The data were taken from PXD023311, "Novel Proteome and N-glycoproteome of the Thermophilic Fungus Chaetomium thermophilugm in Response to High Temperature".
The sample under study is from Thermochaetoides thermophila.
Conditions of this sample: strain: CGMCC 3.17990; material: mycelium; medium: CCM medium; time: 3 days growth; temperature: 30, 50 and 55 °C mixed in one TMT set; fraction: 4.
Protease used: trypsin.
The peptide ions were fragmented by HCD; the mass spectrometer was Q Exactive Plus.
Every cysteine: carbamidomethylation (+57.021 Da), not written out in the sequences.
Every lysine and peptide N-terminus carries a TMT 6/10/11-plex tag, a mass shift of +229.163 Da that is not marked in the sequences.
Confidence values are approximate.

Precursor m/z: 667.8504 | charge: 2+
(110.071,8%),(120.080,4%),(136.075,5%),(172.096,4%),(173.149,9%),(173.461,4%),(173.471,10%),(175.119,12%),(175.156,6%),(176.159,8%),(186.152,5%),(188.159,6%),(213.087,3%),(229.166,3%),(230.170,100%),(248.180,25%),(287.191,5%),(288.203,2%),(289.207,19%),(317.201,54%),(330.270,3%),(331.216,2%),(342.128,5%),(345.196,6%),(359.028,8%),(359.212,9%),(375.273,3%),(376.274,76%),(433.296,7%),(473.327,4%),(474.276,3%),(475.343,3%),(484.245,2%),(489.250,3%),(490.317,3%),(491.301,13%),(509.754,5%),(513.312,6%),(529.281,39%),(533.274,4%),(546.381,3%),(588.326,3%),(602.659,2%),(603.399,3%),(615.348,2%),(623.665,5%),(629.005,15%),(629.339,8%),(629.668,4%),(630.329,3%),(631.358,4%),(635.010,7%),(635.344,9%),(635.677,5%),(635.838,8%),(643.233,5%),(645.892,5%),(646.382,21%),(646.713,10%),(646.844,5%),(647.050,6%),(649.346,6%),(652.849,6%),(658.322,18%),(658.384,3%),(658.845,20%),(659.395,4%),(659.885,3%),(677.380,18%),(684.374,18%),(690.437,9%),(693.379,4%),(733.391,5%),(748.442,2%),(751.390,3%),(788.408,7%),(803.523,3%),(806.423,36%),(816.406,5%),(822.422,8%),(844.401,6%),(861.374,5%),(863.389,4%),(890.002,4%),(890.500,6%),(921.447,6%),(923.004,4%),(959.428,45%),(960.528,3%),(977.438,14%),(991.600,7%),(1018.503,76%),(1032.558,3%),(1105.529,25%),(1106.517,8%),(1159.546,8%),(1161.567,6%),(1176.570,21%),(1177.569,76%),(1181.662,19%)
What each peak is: 376.274 is y1; 491.301 is y2; 677.380 is y3; 806.423 is y4; 921.447 is y5; 1018.503 is y6; 509.754 is y6^2; 317.201 is b1; 529.281 is b3; 658.322 is b4; 844.401 is b5; 959.428 is b6; 474.276 is y2-NH3; 788.408 is y4-H2O; 289.207 is a1; 630.329 is a4; 816.406 is a5; 658.845 is parent-H2O^2; 342.128 is PDE internal; 643.233 is PDEWD internal; 230.170 is whole tag
Candidate: SPDEWDK - 99%
Modifications: only the fixed ones
Elemental formula: C54[13C]8H93N11[15N]2O19
Calculated monoisotopic mass: 1333.6920 Da
Mass error: -4.3 ppm
Backbone bonds with an ion: 6 of 6
From protein: AMP deaminase (CTHT_0003200, G0RZJ7)
Observed mass: 1333.686 Da
Order not fixed by the main ion series: none
Another precursor seems to contribute: DSTISLNK/2 at m/z 668.40, with 490.317 is y2; 533.274 is b3; 603.399 is y3; 690.437 is y4; 733.391 is b5; 991.600 is y7